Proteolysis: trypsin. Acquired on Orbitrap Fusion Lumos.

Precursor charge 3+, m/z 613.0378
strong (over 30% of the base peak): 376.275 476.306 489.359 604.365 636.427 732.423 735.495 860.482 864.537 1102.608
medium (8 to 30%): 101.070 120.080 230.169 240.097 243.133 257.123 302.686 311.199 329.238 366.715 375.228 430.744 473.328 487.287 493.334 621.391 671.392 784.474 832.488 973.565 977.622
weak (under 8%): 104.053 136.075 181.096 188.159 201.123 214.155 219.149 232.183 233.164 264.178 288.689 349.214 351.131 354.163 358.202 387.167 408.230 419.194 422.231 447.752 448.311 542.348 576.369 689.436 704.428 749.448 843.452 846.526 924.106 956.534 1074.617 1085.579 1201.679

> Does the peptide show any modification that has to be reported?
Yes, report a TMT 6/10/11-plex tag on the N-terminus and a TMT 6/10/11-plex tag on K11.

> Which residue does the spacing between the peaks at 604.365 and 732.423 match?
Subtraction gives 128.058, which matches the residue mass of glutamine (Q) (128.059).

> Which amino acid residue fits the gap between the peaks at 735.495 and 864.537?
The interval measures 129.042 and matches glutamate (E), residue mass 129.043.

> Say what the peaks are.
376.28 [y1]; 489.36 [y2]; 636.43 [y3]; 735.50 [y4]; 864.54 [y5]; 977.62 [y6]; 329.24 [b1]; 476.31 [b2]; 604.37 [b3]; 732.42 [b4]; 860.48 [b5]; 973.57 [b6]; 1102.61 [b7]; 1201.68 [b8]; 846.53 [y5-H2O]; 843.45 [b5-NH3]; 956.53 [b6-NH3]; 1085.58 [b7-NH3]; 448.31 [a2]; 576.37 [a3]; 704.43 [a4]; 832.49 [a5]; 1074.62 [a7]; 243.13 [int(LE)]; 257.12 [int(QQ)]; 101.07 [immonium Q]; 120.08 [immonium F]; 230.17 [cleaved tag]

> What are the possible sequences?
(+229.16)-VFQQQLEVFLK(+229.16)
Estimated confidence: very high, 99%

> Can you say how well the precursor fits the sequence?
The error is 0.0 ppm relative to the theoretical m/z of 613.0378.